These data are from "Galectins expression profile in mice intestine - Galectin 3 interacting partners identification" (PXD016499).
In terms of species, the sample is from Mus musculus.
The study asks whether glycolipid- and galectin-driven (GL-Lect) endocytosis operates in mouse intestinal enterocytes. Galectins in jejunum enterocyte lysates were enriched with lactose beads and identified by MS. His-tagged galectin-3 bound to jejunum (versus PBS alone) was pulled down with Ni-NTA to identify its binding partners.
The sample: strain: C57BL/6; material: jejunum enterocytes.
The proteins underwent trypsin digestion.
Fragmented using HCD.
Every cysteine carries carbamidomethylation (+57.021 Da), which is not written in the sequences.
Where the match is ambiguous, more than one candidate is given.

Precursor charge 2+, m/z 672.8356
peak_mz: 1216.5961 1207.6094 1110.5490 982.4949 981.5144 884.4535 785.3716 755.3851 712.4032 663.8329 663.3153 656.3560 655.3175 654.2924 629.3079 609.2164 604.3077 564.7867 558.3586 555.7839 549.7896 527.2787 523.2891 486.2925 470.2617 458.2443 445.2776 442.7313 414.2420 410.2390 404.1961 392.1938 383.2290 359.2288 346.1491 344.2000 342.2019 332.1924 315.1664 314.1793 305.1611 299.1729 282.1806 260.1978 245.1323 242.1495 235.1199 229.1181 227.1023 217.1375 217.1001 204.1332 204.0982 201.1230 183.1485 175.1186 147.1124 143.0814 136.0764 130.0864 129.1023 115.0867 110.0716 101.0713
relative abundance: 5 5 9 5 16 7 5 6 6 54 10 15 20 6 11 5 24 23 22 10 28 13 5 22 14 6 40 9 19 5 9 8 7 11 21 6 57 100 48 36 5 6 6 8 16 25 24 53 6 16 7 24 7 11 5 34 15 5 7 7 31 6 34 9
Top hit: HPEGPDSSILHR
Certainty: 90%
Molecular formula: C57H89N19O19 | Precursor mass error: -1.2 ppm | Explained intensity: 22% | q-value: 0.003 | Protein's organism: Mus musculus | Order taken from the database: G4-D6, S7-H11
Peak assignments:
y1	175.1186
y6	712.4032
y9	981.5144
y10	1110.5490
y10^2	555.7839
y11	1207.6094
y11^2	604.3077
b2	235.1199
b3-H2O	346.1491
p-H2O^2	663.8329
Imm-H	110.0716